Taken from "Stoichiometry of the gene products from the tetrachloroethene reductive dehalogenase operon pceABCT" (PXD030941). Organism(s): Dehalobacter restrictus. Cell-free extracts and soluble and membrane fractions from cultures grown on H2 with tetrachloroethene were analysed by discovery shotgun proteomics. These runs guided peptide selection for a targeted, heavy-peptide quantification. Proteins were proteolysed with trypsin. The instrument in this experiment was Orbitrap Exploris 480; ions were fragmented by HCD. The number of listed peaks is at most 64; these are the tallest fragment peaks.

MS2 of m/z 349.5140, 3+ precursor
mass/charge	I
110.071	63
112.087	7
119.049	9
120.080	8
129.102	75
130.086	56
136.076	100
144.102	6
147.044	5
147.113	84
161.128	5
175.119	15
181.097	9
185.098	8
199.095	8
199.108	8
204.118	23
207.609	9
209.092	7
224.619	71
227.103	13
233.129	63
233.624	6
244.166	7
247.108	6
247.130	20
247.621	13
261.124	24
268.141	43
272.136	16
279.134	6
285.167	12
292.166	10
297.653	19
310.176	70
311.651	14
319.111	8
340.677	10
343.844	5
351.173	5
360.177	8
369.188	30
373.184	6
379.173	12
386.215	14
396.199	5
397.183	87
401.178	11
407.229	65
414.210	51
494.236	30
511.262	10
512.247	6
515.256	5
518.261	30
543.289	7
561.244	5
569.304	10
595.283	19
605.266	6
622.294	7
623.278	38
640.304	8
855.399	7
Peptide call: QREPEPYK, 99%
Modified residues: none
Calculated monoisotopic mass: 1045.5193 Da
Intensity explained: 72%
Source protein: Large ribosomal subunit protein uL6 (rplF, A0A857DG94)
Protein positions: 151-158
Order not shown by the fragments: Q1-R2
Marked peaks:
- y1, 147.113
- y2, 310.176
- y3, 407.229
- y3++, 204.118
- b2, 285.167
- b3, 414.210
- b3++, 207.609
- b4, 511.262
- b5, 640.304
- y1-H2O, 129.102
- y1-NH3, 130.086
- y2-H2O, 292.166
- y4-H2O, 518.261
- b2-NH3, 268.141
- b3-H2O, 396.199
- b3-NH3, 397.183
- b3-NH3++, 199.095
- b4-NH3, 494.236
- b4-H2O++, 247.130
- b4-NH3++, 247.621
- b5-H2O, 622.294
- b5-NH3, 623.278
- b5-H2O++, 311.651
- b6-H2O++, 360.177
- a3, 386.215
- EP-CO internal, 199.108
- EP-H2O internal, 209.092
- EP internal, 227.103
- PY-CO internal, 233.129
- PY internal, 261.124
- REPE internal, 512.247
- imm. R-NH3, 112.087
- imm. Y, 136.076